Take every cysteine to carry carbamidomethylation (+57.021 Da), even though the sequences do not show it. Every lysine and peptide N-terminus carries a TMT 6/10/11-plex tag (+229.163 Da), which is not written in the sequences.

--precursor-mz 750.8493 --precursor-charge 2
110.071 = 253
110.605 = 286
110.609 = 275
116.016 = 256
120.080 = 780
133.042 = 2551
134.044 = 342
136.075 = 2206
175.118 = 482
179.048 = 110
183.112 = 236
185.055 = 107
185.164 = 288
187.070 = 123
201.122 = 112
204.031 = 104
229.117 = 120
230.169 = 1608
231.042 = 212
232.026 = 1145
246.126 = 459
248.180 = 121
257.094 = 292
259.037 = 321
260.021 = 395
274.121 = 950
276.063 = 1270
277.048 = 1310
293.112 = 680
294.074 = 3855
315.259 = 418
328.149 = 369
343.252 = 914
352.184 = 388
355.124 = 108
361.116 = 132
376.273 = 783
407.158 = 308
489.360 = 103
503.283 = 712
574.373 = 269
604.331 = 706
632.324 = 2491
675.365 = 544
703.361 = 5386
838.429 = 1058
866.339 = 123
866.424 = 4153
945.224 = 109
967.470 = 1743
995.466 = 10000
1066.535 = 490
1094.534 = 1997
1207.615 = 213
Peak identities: y1 at 134.044 | y2 at 294.074 | y3 at 407.158 | b1 at 343.252 | b2 at 503.283 | b3 at 632.324 | b4 at 703.361 | b5 at 866.424 | b6 at 995.466 | b7 at 1094.534 | b8 at 1207.615 | y2-H2O at 276.063 | a1 at 315.259 | a3 at 604.331 | a4 at 675.365 | a5 at 838.429 | a6 at 967.470 | a7 at 1066.535 | EV-CO internal at 201.122 | EV internal at 229.117 | LC-CO internal at 246.126 | LC internal at 274.121 | YE internal at 293.112 | CEA internal at 361.116 | Imm-C(cam) at 133.042 | Imm-Y at 136.075 | whole tag at 230.169
Top hit: ICEAYEVLCD - confident, 99%
Mods: only the fixed ones
Theoretical neutral mass: 1499.6839 Da
Precursor mass error: +0.1 ppm
Explained intensity: 83%
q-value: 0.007
Neutral mass: 1499.684 Da
Cleavage: one end was not made by the enzyme
Residues the ladder does not order: none

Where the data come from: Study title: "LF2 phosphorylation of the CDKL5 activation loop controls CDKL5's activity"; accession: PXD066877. Species: Chlamydomonas reinhardtii. Sample details: method: TMT 6-plex, Q Exactive Plus. Proteins were subjected to digestion with trypsin. Peptides were fragmented with HCD.